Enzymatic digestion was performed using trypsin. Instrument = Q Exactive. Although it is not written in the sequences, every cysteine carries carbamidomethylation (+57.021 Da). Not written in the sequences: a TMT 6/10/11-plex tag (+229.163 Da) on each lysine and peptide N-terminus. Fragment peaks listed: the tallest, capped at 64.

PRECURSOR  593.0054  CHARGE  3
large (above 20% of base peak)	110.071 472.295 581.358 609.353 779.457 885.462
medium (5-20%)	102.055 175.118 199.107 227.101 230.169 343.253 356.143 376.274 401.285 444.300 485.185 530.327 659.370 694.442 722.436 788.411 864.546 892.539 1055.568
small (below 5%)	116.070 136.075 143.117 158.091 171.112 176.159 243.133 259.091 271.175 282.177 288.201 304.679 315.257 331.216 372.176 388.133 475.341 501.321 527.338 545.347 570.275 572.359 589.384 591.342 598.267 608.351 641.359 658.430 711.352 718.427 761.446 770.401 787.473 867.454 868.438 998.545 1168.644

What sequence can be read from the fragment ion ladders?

The uncharged mass of the precursor at m/z 593.0054 (3+) is 1775.994 Da.

y series, reading in from the C-terminus, initial value water plus a proton (19.018):
y1 175.118: +156.100 = R
y2 288.201: +113.083 = L/I
y3 401.285: +113.084 = L/I
y4 530.327: +129.042 = E
y5 659.370: +129.043 = E
y6 788.411: +129.041 = E
y7 885.462: +97.051 = P
y8 998.545: +113.083 = L/I
y9 1055.568: +57.023 = G
y10 1168.644: +113.076 = L/I
How far from the last y ion to MH+? 608.36 = an open gap

b series (read from the N-terminus; start 1.007, a proton):
b1 343.253: +342.246 = L/I with the terminal +229.16
b2 472.295: +129.042 = E
b3 609.353: +137.058 = H
b4 722.436: +113.083 = L/I
b5 779.457: +57.021 = G
b6 892.539: +113.082 = L/I

LEHLGIPEEELLR is the matched peptide, and its calculated mass is 1775.998 Da. The steps do not tell L from I, so the letters chosen there are not shown by the ladders.

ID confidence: almost certain, 99%
Assigned peaks: 102.055 is E immonium | 110.071 is H immonium | 143.117 is internal-LG-CO | 158.091 is y1-NH3 | 171.112 is internal-LG | 175.118 is y1 | 199.107 is internal-PE-CO | 227.101 is internal-PE | 230.169 is cleaved tag | 243.133 is internal-EL | 259.091 is internal-EE | 271.175 is y2-NH3 | 288.201 is y2 | 315.257 is a1 | 343.253 is b1 | 356.143 is internal-PEE | 372.176 is internal-EEL | 388.133 is internal-EEE | 401.285 is y3 | 444.300 is a2 | 472.295 is b2 | 485.185 is internal-PEEE | 530.327 is y4 | 581.358 is a3 | 591.342 is b3-H2O | 598.267 is internal-PEEEL | 609.353 is b3 | 641.359 is y5-H2O | 659.370 is y5 | 694.442 is a4 | 711.352 is internal-PEEELL | 722.436 is b4 | 761.446 is b5-H2O | 770.401 is y6-H2O | 779.457 is b5 | 788.411 is y6 | 864.546 is a6 | 867.454 is y7-H2O | 868.438 is y7-NH3 | 885.462 is y7 | 892.539 is b6 | 998.545 is y8 | 1055.568 is y9 | 1168.644 is y10